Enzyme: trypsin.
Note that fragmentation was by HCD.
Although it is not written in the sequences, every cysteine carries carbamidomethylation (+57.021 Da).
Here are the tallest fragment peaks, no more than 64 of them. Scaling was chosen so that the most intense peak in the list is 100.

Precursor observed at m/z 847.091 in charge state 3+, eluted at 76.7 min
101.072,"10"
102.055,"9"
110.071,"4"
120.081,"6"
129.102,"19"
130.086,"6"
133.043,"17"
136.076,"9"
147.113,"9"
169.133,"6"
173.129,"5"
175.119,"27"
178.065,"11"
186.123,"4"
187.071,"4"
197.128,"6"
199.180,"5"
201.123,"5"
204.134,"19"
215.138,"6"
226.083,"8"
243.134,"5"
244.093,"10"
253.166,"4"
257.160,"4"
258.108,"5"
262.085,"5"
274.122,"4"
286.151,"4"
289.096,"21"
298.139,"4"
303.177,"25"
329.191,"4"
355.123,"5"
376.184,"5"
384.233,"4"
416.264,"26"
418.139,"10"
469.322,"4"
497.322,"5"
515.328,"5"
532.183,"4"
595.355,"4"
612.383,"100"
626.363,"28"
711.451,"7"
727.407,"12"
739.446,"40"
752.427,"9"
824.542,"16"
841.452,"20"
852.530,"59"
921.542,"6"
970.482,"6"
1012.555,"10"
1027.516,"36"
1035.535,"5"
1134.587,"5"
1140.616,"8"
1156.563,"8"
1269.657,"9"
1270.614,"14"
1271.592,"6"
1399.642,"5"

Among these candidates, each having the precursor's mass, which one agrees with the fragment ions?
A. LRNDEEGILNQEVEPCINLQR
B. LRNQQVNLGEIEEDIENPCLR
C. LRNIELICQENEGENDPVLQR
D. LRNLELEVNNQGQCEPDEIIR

LRNIELICQENEGENDPVLQR, option C.

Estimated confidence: 0.99
Marked peaks: 101.072 [imm. Q], 102.055 [imm. E], 133.043 [imm. C(cam)], 169.133 [int(PV-CO)], 175.119 [y1], 187.071 [int(EG)], 197.128 [int(PV)], 215.138 [int(IE-CO)], 226.083 [int(EN-H2O)], 243.134 [int(IE)], 244.093 [int(EN)], 253.166 [b2-NH3], 258.108 [int(QE)], 274.122 [int(IC)], 286.151 [y2-NH3], 289.096 [int(CQ)], 303.177 [y2], 384.233 [b3], 416.264 [y3], 418.139 [int(CQE)], 469.322 [a4], 497.322 [b4], 515.328 [y4], 532.183 [int(CQEN)], 595.355 [y5-NH3], 612.383 [y5], 626.363 [b5], 711.451 [a6], 727.407 [y6], 739.446 [b6], 841.452 [y7], 852.530 [b7], 970.482 [y8], 1012.555 [b8], 1027.516 [y9], 1140.616 [b9], 1156.563 [y10], 1269.657 [b10], 1270.614 [y11], 1399.642 [y12]